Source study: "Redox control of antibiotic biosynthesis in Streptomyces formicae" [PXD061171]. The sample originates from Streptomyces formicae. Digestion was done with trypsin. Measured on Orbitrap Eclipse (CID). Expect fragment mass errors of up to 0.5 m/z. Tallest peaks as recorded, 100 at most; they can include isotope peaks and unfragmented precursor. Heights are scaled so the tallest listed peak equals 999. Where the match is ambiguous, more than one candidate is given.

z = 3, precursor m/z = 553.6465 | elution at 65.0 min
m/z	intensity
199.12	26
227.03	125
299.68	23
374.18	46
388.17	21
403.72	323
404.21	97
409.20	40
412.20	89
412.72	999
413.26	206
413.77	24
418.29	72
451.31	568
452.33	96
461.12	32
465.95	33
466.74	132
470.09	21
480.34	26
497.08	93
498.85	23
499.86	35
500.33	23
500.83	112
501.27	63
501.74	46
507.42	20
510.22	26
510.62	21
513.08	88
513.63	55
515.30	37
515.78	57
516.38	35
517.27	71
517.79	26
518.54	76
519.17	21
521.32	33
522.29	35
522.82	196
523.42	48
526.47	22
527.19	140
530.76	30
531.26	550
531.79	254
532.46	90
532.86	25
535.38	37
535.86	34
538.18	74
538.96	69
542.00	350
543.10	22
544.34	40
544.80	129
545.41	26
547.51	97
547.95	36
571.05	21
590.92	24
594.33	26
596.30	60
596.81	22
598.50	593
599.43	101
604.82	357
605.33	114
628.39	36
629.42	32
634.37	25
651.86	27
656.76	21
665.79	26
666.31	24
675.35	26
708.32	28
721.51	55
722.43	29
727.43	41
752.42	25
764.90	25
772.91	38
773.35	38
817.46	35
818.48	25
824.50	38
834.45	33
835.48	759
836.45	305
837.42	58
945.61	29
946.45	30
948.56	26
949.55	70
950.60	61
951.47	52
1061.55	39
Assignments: 451.31 y1 | 598.50 y2 | 727.43 y3 | 824.50 y4 | 412.72 y4(2+) | 513.08 y6(2+) | 634.37 b3 | 721.51 b4 | 835.48 b5 | 466.74 b6(2+) | 1061.55 b7 | 531.26 b7(2+) | 604.82 b8(2+) | 404.21 y4-NH3(2+) or y4-H2O(2+) | 452.33 y1 13C | 599.43 y2 13C | 722.43 b4 13C | 836.45 b5 13C
Candidate sequences:
1. [+304.2071]-LTDSNPEFK[+304.2071] | very high, 99%
PTMs: a TMTpro tag on the N-terminus and a TMTpro tag on K9 | Chemical formula: C62[13C]14H121N13[15N]4O23 | Calculated mass: 1657.9172 Da | Bond coverage: 6 of 8 | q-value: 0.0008